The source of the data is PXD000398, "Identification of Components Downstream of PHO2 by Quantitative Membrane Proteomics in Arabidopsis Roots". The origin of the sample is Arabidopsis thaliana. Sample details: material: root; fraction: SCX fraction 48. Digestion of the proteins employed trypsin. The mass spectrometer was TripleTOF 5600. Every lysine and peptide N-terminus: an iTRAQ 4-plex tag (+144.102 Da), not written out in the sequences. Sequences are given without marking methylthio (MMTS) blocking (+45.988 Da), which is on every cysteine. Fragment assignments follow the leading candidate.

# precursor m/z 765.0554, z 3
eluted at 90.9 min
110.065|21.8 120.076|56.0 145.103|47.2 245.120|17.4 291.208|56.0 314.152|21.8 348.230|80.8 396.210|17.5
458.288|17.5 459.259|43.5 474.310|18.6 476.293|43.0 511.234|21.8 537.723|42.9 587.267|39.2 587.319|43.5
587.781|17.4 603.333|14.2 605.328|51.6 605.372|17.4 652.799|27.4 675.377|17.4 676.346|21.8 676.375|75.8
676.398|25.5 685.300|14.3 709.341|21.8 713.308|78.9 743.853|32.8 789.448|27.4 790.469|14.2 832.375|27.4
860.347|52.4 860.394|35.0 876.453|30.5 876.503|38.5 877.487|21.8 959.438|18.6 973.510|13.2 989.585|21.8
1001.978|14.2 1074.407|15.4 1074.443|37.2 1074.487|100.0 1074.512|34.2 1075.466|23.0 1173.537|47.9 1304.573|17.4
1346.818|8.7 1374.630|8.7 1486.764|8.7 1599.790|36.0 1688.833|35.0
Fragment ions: {"y(2)": 348.23, "b(5)": 713.31, "y(5)": 676.38, "y(4)": 605.33, "b(9)": 1173.54, "y(3)-NH3": 459.26, "y(4)-H2O": 587.32, "y(3)": 476.29, "b(9)^2+": 587.27, "y(7)": 876.50, "b(8)": 1074.44, "b(13)-H2O": 1599.79, "b(14)": 1688.83, "b(12)-H2O^2+": 743.85, "b(10)^2+": 652.80, "y(6)": 789.45, "b(3)": 511.23, "b(11)^2+": 709.34, "y(8)": 989.59, "b(7)": 959.44, "b(2)": 396.21, "y(3)-H2O": 458.29, "b(10)": 1304.57, "a(5)": 685.30, "b(17)^2+": 1001.98}
Candidate sequences:
- HNDSDFVDVMLSLAEQGK [almost certain]
Formula: C93[13C]6H157N25[15N]2O33S; Calculated mass: 2292.1300 Da; Bonds covered: 14 of 17; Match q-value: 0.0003; Order taken from the database: H1-N2, S4-D5, F6-V7